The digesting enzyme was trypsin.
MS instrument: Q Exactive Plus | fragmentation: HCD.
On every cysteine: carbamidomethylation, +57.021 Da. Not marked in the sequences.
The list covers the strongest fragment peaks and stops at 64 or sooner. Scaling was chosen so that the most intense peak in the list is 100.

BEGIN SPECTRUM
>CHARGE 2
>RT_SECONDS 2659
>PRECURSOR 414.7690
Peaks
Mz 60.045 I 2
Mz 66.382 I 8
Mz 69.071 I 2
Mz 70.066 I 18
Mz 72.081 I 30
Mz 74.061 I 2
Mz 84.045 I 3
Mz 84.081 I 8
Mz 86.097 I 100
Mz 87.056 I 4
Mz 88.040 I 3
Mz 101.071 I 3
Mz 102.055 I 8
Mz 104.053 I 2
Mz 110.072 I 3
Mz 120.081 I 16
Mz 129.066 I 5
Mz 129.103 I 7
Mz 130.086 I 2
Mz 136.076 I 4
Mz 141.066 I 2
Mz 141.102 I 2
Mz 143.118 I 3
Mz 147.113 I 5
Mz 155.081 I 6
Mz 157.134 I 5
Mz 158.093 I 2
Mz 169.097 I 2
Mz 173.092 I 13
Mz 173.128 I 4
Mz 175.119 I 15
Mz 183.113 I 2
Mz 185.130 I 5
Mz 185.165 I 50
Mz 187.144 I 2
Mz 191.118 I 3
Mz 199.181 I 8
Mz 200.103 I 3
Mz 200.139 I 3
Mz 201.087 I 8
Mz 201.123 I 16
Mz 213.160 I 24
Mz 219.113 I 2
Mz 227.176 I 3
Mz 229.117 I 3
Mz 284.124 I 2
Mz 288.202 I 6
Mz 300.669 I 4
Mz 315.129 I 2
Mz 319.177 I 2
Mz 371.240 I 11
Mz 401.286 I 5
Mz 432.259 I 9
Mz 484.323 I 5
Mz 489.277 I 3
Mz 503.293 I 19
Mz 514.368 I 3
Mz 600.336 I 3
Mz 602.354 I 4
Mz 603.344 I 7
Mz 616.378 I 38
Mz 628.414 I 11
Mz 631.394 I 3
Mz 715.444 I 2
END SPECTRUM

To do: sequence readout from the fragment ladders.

Taking the precursor at m/z 414.7690 with its charge of 2+, we get a neutral mass of 827.523 Da.

y ladder as read from the C-terminus, with water plus a proton (19.018) as the base:
y1 175.119: +156.101 = R
y2 288.202: +113.083 = L/I
y4 432.259: +144.057 = perhaps G + S (order unknown)
y5 503.293: +71.034 = A
y6 616.378: +113.085 = L/I
y7 715.444: +99.066 = V
Gap from the last y ion to MH+: 113.09 = L/I

From these steps alone: LVLA<144.057>LR. I and L are not distinguished.

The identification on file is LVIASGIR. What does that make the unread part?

SG accounts for the 144.057 gap (calc. 144.053).
Its calculated mass is 827.523 Da, and the precursor gives 827.523.

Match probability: 98%
Marked peaks: 60.045: S immonium, 72.081: V immonium, 86.097: L/I immonium, 157.134: internal-IA-CO, 158.093: y1-NH3, 175.119: y1, 185.130: internal-IA, 185.165: a2, 213.160: b2, 288.202: y2, 432.259: y4, 503.293: y5, 616.378: y6, 715.444: y7
Probable co-eluting peptide: AGAFIPVR, charge 2, m/z 415.75; its peaks: 129.066: b2, 200.103: b3, 371.240: y3, 484.323: y4, 631.394: y5